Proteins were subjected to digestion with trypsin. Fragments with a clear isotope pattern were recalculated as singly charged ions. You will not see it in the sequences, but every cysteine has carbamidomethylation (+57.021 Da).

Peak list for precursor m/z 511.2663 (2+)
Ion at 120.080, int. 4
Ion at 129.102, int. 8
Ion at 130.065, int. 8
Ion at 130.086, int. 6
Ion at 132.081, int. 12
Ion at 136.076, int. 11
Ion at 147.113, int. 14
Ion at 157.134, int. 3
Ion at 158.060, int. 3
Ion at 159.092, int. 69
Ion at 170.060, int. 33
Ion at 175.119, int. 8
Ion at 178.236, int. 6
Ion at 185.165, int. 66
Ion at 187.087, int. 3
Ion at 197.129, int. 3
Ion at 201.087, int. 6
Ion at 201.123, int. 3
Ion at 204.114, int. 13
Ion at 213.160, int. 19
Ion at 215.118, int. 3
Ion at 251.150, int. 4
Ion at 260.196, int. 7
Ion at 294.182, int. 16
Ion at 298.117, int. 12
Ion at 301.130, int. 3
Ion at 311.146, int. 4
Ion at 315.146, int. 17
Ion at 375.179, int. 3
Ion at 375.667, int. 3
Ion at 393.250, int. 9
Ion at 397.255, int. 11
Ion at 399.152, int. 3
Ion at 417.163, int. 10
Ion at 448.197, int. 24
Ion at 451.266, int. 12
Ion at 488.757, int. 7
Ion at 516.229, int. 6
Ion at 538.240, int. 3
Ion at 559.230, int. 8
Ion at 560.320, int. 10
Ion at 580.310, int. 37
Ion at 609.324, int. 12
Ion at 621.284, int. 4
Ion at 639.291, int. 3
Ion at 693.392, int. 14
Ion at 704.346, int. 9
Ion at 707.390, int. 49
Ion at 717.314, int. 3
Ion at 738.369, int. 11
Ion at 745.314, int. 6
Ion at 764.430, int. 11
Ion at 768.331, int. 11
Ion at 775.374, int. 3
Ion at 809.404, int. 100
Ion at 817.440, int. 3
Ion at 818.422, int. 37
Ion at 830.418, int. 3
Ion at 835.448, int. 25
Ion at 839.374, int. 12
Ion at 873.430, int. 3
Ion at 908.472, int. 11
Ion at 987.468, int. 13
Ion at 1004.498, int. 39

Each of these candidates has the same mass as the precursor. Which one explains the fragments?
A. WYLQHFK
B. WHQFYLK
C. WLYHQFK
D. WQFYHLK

D fits best.

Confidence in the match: 99%
Peak identities: 120.08 = F immonium, 129.10 = y1-H2O, 130.09 = y1-NH3, 136.08 = Y immonium, 147.11 = y1, 159.09 = W immonium, 260.20 = y2, 298.12 = b2-NH3, 315.15 = b2, 397.26 = y3, 448.20 = internal FYH, 560.32 = y4, 707.39 = y5, 745.31 = b5-NH3, 818.42 = y6-NH3, 835.45 = y6